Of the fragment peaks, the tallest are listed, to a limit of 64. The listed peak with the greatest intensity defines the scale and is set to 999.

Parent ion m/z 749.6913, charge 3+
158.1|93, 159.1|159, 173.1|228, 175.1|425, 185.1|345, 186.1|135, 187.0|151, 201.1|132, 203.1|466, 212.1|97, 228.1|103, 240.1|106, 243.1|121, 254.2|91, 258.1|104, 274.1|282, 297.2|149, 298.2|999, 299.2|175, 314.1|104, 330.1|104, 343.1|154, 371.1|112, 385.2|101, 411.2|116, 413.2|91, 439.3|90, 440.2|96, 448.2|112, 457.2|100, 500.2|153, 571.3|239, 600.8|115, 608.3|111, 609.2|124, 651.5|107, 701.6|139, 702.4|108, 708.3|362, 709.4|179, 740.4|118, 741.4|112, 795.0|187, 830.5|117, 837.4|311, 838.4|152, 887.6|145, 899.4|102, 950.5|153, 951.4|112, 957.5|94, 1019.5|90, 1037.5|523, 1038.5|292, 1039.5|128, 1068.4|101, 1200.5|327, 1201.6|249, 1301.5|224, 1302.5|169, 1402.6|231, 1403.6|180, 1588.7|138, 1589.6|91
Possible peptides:
1. MAASLNAGETTYSLEHASDLR[+10.0083]	99%
PTMs: a heavy SILAC label on R21 | Calculated mass: 2246.0513 Da | Precursor mass error: +0.4 ppm | Explained intensity: 66% | Protein match: Rabenosyn-5 (RBSN, Q9H1K0) | Location: 299-319 | Species: Homo sapiens
Ion assignments: a2 (175.1), y1 (185.1), b2 (203.1), b3 (274.1), y2 (298.2), b4-18 (343.1), y3 (413.2), y4 (500.2), y5 (571.3), y10(2+) (600.8), y11(2+) (651.5), y6 (708.3), y6 M+1 (709.4), y14(2+) (795.0), y15(2+) (830.5), y7 (837.4), y7 M+1 (838.4), y16(2+) (887.6), y8 (950.5), y8 M+1 (951.4), y9-18 (1019.5), y9 (1037.5), y9 M+1 (1038.5), y10 (1200.5), y10 M+1 (1201.6), y11 (1301.5), y11 M+1 (1302.5), y12 (1402.6), y12 M+1 (1403.6), y14 (1588.7), y14 M+1 (1589.6)

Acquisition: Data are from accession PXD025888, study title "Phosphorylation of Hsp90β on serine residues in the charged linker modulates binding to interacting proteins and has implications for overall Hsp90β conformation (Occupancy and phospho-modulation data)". Taxonomy: Homo sapiens. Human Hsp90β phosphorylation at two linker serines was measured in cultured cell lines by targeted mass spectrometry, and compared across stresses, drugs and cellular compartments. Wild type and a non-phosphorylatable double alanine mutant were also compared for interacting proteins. Data acquired on Orbitrap Fusion. MS2 resolution: low (0.5 m/z tolerance).